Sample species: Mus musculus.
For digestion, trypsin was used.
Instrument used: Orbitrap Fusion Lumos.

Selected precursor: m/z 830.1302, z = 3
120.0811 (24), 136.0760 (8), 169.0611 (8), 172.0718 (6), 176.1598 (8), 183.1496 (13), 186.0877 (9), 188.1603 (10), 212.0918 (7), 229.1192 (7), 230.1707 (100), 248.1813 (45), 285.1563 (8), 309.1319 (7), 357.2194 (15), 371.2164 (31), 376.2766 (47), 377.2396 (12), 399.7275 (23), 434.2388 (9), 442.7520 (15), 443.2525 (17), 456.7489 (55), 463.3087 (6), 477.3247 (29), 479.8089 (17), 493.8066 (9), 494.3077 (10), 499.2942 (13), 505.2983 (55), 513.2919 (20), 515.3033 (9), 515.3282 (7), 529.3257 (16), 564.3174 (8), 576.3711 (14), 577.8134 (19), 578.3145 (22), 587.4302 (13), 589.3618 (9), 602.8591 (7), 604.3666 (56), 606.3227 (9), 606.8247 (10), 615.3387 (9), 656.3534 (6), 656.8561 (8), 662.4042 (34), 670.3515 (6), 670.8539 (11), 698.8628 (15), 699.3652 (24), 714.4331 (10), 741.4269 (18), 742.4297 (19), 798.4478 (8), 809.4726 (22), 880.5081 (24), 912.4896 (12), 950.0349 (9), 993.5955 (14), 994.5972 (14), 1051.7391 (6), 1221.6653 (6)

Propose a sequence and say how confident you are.
(tmt)-FQVHGNLEGQGVIAFGQTK(tmt)
Match probability: 99%

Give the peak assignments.
230.17 = whole tag; 604.37 = b3; 505.30 = b2; 456.75 = b6++; 376.28 = y1; 662.40 = y4; 371.22 = b4++; 477.32 = y2; 699.37 = b11++ isotope; 120.08 = F immonium; 880.51 = y6; 399.73 = b5++; 809.47 = y5; 578.31 = b8++ isotope; 513.29 = b7++; 577.81 = b8++; 741.43 = b4; 698.86 = b11++; 994.60 = y7 isotope; 576.37 = a3; 993.60 = y7; 377.24 = b1; 912.49 = b6; 606.82 = b9++ isotope; 606.32 = b9++; 186.09 = internal GQ; 285.16 = internal GNL; 798.45 = b5; 309.13 = internal HGN; 670.35 = b10++; 172.07 = internal GN